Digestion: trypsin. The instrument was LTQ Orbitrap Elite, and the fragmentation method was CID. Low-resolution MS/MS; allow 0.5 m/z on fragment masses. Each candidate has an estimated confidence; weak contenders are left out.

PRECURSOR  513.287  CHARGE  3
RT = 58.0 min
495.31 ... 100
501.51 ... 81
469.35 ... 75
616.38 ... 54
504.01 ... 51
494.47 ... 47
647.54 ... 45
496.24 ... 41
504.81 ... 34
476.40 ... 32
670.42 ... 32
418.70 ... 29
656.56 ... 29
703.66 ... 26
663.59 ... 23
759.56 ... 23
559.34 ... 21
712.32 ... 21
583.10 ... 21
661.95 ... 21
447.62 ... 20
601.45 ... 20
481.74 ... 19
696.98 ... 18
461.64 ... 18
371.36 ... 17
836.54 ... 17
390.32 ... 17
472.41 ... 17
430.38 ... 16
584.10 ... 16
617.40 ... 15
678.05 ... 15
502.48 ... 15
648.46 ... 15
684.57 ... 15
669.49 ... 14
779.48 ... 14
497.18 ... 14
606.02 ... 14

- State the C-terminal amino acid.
  Lysine, written K.

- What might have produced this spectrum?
  ILSSTVTGYGEGLIK
ID confidence: confident, 99%

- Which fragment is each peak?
  430.38 y4
559.34 y5
616.38 y6
779.48 y7
390.32 y7^2
836.54 y8
418.70 y8^2
469.35 y9^2
656.56 y13^2
601.45 b6
759.56 b8
617.40 y6+i

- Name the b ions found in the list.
  b6 and b8.

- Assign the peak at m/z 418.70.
  The annotation at m/z 418.70 is y8^2, which stands for the last 8 residues (GYGEGLIK), charge 2+.

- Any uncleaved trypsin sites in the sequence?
  Missed sites: 0.